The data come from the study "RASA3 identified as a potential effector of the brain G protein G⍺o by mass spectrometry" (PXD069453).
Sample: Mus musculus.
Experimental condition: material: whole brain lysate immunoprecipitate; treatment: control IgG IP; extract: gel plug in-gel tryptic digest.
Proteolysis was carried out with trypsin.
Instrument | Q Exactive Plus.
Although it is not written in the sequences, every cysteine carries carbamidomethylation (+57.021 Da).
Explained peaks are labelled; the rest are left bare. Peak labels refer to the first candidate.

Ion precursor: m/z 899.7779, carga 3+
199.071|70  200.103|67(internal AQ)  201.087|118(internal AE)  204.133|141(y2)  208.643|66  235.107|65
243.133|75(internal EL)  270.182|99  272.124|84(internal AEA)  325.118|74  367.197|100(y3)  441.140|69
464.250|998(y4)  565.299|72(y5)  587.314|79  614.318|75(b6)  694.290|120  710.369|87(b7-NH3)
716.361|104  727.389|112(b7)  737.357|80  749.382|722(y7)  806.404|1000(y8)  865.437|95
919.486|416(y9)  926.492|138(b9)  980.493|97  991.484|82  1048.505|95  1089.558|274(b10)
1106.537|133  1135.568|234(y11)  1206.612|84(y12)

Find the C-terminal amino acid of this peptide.
It is lysine (K).

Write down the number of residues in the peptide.
Number of residues: 26.

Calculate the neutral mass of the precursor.
Neutral mass: 2696.312 Da; formula: (m/z − 1.00728) × 3.

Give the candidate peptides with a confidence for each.
VTNGELLAQYMAEAASELGPSTPYGK (0.99)

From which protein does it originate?
Endophilin-B2 (Sh3glb2, Q8R3V5), residues 88 to 113.